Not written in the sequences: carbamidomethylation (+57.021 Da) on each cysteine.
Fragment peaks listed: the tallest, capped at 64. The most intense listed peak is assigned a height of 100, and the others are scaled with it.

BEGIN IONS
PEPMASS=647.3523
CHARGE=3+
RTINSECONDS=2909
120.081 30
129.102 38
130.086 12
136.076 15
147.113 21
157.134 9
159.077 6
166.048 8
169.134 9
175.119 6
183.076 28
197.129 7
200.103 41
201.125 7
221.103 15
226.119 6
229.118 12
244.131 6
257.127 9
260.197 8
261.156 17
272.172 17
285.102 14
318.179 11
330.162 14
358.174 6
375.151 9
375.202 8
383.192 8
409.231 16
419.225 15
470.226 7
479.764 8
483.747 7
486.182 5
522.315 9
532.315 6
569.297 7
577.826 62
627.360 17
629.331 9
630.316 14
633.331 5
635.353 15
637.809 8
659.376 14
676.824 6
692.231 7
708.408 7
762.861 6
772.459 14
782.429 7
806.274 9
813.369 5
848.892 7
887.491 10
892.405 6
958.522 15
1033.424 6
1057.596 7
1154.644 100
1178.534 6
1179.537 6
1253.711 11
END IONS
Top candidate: AQGTTDIVPVADIHIHPR - almost certain
Theoretical neutral mass: 1939.0276 Da; Precursor mass error: +3.9 ppm; Bonds covered: 14 of 17; Protein: trypsin (cfi, A0A8C4H1E1); Residues whose order the peaks leave open: A1-Q2, T5-I7
Fragment matches: 1154.644 = y10+; 577.826 = y10++; 200.103 = b2+; 183.076 = b2-NH3+; 627.360 = y11++; 272.172 = y2+; 409.231 = y3+; 958.522 = y8+; 659.376 = y5+; 772.459 = y6+; 229.118 = DI internal; 1253.711 = y11+; 887.491 = y7+; 257.127 = b3+; 375.151 = GTTD internal; 169.134 = VP-CO internal; 522.315 = y4+; 479.764 = y8++; 383.192 = PVAD internal; 201.125 = DI-CO internal; 1057.596 = y9+; 197.129 = VP internal; 175.119 = y1+; 358.174 = b4+; 159.077 = GT internal; 633.331 = PVADIH internal

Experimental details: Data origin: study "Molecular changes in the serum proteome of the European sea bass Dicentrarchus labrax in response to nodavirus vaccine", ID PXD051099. The sample under study is from Dicentrarchus labrax. Conditions of this sample: material: blood serum. Protein digestion was performed with trypsin. Instrument of acquisition: Orbitrap Exploris 480.